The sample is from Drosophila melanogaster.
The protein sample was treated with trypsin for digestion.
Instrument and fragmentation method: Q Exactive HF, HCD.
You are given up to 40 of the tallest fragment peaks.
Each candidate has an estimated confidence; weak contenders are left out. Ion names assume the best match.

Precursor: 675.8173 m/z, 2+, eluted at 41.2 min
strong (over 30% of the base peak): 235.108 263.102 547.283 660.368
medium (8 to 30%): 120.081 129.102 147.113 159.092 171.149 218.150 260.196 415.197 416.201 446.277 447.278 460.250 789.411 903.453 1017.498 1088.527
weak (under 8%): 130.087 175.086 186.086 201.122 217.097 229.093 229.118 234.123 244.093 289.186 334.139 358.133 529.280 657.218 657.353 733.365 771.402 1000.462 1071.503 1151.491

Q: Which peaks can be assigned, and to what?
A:
y_1	147.11
y_2	218.15
y_3	289.19
y_5	460.25
y_6	547.28
y_7	660.37
y_8	789.41
y_9	903.45
y_10	1017.50
y_11	1088.53
b_2	263.10
b_3	334.14
y_1-18	129.10
y_1-17	130.09
y_2-17	201.12
y_8-18	771.40
y_10-17	1000.46
y_11-17	1071.50
a_2	235.11
internal AN	186.09
internal NN	229.09
internal NE	244.09
internal NNE	358.13
immonium F	120.08

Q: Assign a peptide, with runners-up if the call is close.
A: DFANNELSGNAAK
Chance of being right: 99%

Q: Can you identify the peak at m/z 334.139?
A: m/z 334.139 is assigned as b_3, that is, the first 3 residues (DFA), charge 1+.

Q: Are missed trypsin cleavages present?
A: Count: 0.